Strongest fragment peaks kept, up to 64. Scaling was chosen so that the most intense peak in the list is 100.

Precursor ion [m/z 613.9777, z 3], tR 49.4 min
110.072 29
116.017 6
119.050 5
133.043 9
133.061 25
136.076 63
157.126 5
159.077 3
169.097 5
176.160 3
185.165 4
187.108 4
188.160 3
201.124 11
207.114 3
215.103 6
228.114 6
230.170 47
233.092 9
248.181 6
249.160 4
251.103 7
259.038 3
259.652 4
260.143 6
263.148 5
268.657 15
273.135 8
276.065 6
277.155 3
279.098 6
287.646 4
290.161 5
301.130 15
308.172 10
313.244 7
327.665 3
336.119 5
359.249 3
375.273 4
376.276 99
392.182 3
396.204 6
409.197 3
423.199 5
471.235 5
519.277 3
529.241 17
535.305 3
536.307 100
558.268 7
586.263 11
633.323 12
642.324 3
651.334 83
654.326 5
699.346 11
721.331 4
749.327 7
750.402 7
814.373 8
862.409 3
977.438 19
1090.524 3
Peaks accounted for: 536.307 y2, 376.276 y1, 651.334 y3, 136.076 imm(Y), 230.170 whole tag, 110.072 imm(H), 977.438 b8, 529.241 int. HYLD, 268.657 y2 2+, 301.130 int. HY, 633.323 y3-H2O, 586.263 b5, 308.172 int. GIH, 133.043 imm(C(cam)), 273.135 int. HY-CO, 749.327 b6, 251.103 a2, 750.402 y4, 558.268 a5, 279.098 b2, 276.065 int. DC(cam), 260.143 y2-NH3 2+, 215.103 int. VD, 471.235 int. GIHY, 423.199 int. DGIH, 336.119 b3, 249.160 int. YL-CO, 721.331 a6, 187.108 int. VD-CO, 392.182 int. YLD, 519.277 y2-NH3, 862.409 b7, 1090.524 b9, 359.249 y1-NH3, 277.155 int. YL
Best candidate: YDGIHYLDIVDC(cam)K(tmt) (99%)
Modifications: carbamidomethylation on C12 and a TMT 6/10/11-plex tag on K13 | Calculated mass: 1838.9076 Da | Precursor mass error: +2.0 ppm | Protein match: Titin (Ttn, A2ASS6) | Observed mass: 1838.911 Da | Order taken from the database: Y1-D2, I4-H5

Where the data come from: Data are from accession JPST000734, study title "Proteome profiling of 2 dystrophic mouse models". In terms of species, the sample is from Mus musculus. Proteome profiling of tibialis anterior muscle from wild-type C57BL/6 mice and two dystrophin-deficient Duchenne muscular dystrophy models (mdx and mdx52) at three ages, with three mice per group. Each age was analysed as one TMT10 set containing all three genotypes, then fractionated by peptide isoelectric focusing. Experimental condition: strain: C57BL/6 background; material: tibialis anterior muscle; health: mixed: healthy and Duchenne muscular dystrophy models; time: 16 weeks of age; multiplexed genotypes: wild type, mdx, mdx52 (3 mice each); fraction: IEF fraction 36. The protease used was trypsin. Acquisition: HCD on Q Exactive.